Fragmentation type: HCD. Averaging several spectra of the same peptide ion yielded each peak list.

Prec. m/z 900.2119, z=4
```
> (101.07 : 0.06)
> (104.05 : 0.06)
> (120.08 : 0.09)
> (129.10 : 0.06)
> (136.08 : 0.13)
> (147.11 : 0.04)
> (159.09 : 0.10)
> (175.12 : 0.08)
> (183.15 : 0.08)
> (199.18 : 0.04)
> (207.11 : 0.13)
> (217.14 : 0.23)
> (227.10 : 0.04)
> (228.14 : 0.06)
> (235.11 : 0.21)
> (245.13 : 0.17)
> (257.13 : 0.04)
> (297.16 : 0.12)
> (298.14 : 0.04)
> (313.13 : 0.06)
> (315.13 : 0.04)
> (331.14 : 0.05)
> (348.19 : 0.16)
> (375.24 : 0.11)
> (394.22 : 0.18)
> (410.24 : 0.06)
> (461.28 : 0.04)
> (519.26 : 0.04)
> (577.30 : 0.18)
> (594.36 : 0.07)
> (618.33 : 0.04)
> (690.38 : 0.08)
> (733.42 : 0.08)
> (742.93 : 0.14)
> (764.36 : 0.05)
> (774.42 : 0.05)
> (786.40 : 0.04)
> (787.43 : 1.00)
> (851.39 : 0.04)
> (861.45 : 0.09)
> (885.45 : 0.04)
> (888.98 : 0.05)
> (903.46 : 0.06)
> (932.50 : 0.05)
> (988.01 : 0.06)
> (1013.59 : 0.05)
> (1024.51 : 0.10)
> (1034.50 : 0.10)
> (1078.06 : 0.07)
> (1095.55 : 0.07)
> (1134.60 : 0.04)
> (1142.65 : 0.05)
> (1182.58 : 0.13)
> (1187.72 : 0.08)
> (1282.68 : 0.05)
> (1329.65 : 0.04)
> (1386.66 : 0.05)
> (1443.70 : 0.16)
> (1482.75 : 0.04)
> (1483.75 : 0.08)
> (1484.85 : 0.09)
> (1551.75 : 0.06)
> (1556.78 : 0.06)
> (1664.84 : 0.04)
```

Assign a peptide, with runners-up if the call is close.
#1 SFILGEQQMPAQLYQSPTGHELEIIPLSDISR (99%)

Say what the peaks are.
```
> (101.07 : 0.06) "imm Q"
> (104.05 : 0.06) "imm M"
> (120.08 : 0.09) "imm F"
> (129.10 : 0.06) "unknown"
> (136.08 : 0.13) "imm Y"
> (147.11 : 0.04) "unknown"
> (159.09 : 0.10) "unknown"
> (175.12 : 0.08) "y1"
> (183.15 : 0.08) "unknown"
> (199.18 : 0.04) "unknown"
> (207.11 : 0.13) "a2"
> (217.14 : 0.23) "unknown"
> (227.10 : 0.04) "unknown"
> (228.14 : 0.06) "unknown"
> (235.11 : 0.21) "b2"
> (245.13 : 0.17) "unknown"
> (257.13 : 0.04) "QQ internal"
> (297.16 : 0.12) "PAQ internal"
> (298.14 : 0.04) "unknown"
> (313.13 : 0.06) "unknown"
> (315.13 : 0.04) "GEQ internal"
> (331.14 : 0.05) "unknown"
> (348.19 : 0.16) "b3"
> (375.24 : 0.11) "y3"
> (394.22 : 0.18) "y7^2"
> (410.24 : 0.06) "PAQL internal"
> (461.28 : 0.04) "b4"
> (519.26 : 0.04) "unknown"
> (577.30 : 0.18) "y5"
> (594.36 : 0.07) "unknown"
> (618.33 : 0.04) "unknown"
> (690.38 : 0.08) "y6"
> (733.42 : 0.08) "unknown"
> (742.93 : 0.14) "unknown"
> (764.36 : 0.05) "unknown"
> (774.42 : 0.05) "unknown"
> (786.40 : 0.04) "unknown"
> (787.43 : 1.00) "y7"
> (851.39 : 0.04) "unknown"
> (861.45 : 0.09) "unknown"
> (885.45 : 0.04) "b8-18"
> (888.98 : 0.05) "y16^2"
> (903.46 : 0.06) "b8"
> (932.50 : 0.05) "y17^2"
> (988.01 : 0.06) "y18-17^2"
> (1013.59 : 0.05) "y9"
> (1024.51 : 0.10) "unknown"
> (1034.50 : 0.10) "b9"
> (1078.06 : 0.07) "y19^2"
> (1095.55 : 0.07) "unknown"
> (1134.60 : 0.04) "y20^2"
> (1142.65 : 0.05) "y10"
> (1182.58 : 0.13) "unknown"
> (1187.72 : 0.08) "unknown"
> (1282.68 : 0.05) "y23^2"
> (1329.65 : 0.04) "unknown"
> (1386.66 : 0.05) "unknown"
> (1443.70 : 0.16) "unknown"
> (1482.75 : 0.04) "unknown"
> (1483.75 : 0.08) "unknown"
> (1484.85 : 0.09) "unknown"
> (1551.75 : 0.06) "unknown"
> (1556.78 : 0.06) "unknown"
> (1664.84 : 0.04) "unknown"
```

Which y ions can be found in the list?
y1, y3, y5, y6, y7, y9, y10, y16, y17, y19, y20 and y23.

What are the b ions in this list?
b2, b3, b4, b8 and b9.